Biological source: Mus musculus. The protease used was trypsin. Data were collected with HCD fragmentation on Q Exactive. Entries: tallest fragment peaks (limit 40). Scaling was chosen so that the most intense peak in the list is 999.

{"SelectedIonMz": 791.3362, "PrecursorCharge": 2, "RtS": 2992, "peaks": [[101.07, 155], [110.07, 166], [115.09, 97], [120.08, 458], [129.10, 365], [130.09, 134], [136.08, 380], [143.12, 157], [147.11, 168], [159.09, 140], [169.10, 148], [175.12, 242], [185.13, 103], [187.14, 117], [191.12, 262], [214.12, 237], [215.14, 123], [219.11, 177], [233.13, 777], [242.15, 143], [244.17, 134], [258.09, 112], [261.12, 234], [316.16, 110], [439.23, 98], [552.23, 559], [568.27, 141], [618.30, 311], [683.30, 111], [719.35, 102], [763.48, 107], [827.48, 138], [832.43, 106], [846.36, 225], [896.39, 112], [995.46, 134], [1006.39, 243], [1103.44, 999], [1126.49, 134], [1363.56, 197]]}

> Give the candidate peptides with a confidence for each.
AFPYPC[Carbamidomethyl]YDEYTR
Certainty: 99%

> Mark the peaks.
imm F: 120.08
imm Y: 136.08
y1: 175.12
a2: 191.12
b2: 219.11
PY-CO internal: 233.13
PC[Carbamidomethyl] internal: 258.09
PY internal: 261.12
b3: 316.16
y3: 439.23
y8^2+: 552.23
y4: 568.27
y5: 683.30
y6: 846.36
y7: 1006.39
y8: 1103.44
y10: 1363.56

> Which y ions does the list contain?
y1, y3, y4, y5, y6, y7, y8 and y10.